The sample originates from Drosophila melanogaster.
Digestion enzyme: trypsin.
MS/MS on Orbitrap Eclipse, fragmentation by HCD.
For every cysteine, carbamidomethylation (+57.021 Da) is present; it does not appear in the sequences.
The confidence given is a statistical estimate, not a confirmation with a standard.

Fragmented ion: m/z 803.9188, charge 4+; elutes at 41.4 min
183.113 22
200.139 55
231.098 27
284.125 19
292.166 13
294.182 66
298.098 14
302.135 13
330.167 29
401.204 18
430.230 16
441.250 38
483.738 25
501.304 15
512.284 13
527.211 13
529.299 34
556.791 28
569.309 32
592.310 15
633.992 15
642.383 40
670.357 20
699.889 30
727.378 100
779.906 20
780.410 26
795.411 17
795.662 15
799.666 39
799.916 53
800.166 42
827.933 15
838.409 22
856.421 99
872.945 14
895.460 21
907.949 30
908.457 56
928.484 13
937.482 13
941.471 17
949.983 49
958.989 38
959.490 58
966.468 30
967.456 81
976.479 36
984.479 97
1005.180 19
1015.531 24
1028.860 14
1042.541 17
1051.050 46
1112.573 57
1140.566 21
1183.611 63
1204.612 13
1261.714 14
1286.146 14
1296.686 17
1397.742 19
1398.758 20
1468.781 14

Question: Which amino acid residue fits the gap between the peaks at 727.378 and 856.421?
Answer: The residue mass of glutamate (E) is 129.043, which matches the gap of 129.043.

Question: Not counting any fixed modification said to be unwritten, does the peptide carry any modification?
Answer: Modifications to report: none.

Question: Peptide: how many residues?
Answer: Residues: 28.

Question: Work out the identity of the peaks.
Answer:
* 727.378 = y7
* 856.421 = y8
* 984.479 = y9
* 967.456 = y9-NH3
* 294.182 = y2
* 1183.611 = y11
* 959.490 = b16²⁺ isotope
* 1112.573 = y10
* 908.457 = b15²⁺
* 200.139 = b2
* 799.916 = prec-NH3⁴⁺ isotope
* 949.983 = b16-H2O²⁺
* 1051.050 = b18²⁺
* 800.166 = prec-NH3⁴⁺ 2nd isotope
* 642.383 = b6
* 799.666 = prec-NH3⁴⁺
* 958.989 = b16²⁺
* 441.250 = y3
* 976.479 = y17²⁺
* 529.299 = b5
* 569.309 = y5
* 907.949 = y16²⁺
* 699.889 = b12²⁺
* 966.468 = y9-H2O
* 330.167 = int TEV
* 556.791 = y10²⁺
* 231.098 = int TE
* 780.410 = b13²⁺ isotope
* 483.738 = y9-H2O²⁺
* 1015.531 = b17²⁺
* 838.409 = y8-H2O
* 183.113 = b2-NH3
* 1140.566 = y20²⁺
* 895.460 = y23³⁺
* 779.906 = b13²⁺
* 670.357 = y6
* 284.125 = int ATE-H2O
* 1005.180 = y26³⁺
* 1397.742 = y13
* 401.204 = int ATEV
* 1042.541 = b18-NH3²⁺
* 1296.686 = y12
* 430.230 = b4
* 501.304 = a5
* 827.933 = y15²⁺
* 592.310 = y11²⁺
* 1468.781 = y14
* 1261.714 = b11
* 872.945 = b14²⁺
* 1286.146 = y22²⁺
* 298.098 = int HC
* 1028.860 = y27³⁺
* 512.284 = y4
* 928.484 = y24³⁺
* 1204.612 = y21²⁺
* 302.135 = int ATE
* 292.166 = int YK

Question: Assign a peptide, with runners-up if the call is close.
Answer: KATEVIYKNTLHCWATIAKQEGTGAFFK
Chance of being right: 0.99

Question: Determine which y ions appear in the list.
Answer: y2, y3, y4, y5, y6, y7, y8, y9, y10, y11, y12, y13, y14, y15, y16, y17, y20, y21, y22, y23, y24, y26 and y27.

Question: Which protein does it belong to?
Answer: ADP,ATP carrier protein (sesB, Q26365), residues 259 to 286.

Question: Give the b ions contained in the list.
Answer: b2, b4, b5, b6, b11, b12, b13, b14, b15, b16, b17 and b18.